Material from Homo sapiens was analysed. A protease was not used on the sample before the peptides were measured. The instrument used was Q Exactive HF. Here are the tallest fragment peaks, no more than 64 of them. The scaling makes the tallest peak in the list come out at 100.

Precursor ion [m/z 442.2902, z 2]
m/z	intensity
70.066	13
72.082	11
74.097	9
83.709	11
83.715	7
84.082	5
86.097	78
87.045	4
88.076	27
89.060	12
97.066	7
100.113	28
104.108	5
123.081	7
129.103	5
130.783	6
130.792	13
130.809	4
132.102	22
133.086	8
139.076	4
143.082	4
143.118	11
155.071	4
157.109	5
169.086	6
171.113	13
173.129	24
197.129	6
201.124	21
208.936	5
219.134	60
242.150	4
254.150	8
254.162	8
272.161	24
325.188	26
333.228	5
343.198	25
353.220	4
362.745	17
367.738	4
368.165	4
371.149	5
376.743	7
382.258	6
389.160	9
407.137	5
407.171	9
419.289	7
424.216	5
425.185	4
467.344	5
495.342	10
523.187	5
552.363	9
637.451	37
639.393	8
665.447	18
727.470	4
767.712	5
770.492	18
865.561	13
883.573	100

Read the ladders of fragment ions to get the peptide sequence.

Precursor neutral mass is 882.566 Da (m/z 442.2902, charge state 2+).

From a start of water plus a proton (19.018), the y ions read from the C-terminal end:
y1 132.102: +113.084 = L/I
y2 219.134: +87.032 = S
y(n) 727.470: +508.336 = unidentified residues
How far from the last y ion to MH+? 156.10 = R

b series, read from the N-terminus, beginning at a proton (1.007):
b2 254.162: +253.155 = a gap that fits P + R (order open)
b3 382.258: +128.096 = K
b4 495.342: +113.084 = L/I
b5 552.363: +57.021 = G
b6 665.447: +113.084 = L/I
Gap between the last b ion and the whole peptide (MH+, less water): 200.12 = a gap that fits L/I + S, or T + V (order open)

Given the precursor mass, the b ion at 254.162 and the y ion at 727.470 break bonds that are 97.05 apart: P

The match is the peptide RPKIGLSL. Its calculated mass is 882.565 Da. These steps cannot tell L from I.

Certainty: 0.99
Interpreted peaks: 883.57 = prec | 86.10 = Imm-L/I | 219.13 = y2 | 637.45 = a6 | 132.10 = y1 | 201.12 = y2-H2O | 665.45 = b6 | 70.07 = Imm-P | 495.34 = b4 | 552.36 = b5 | 254.16 = b2 | 376.74 = b7++ | 382.26 = b3 | 333.23 = b6++ | 467.34 = a4 | 84.08 = Imm-K-NH3 | 367.74 = b7-H2O++ | 727.47 = y7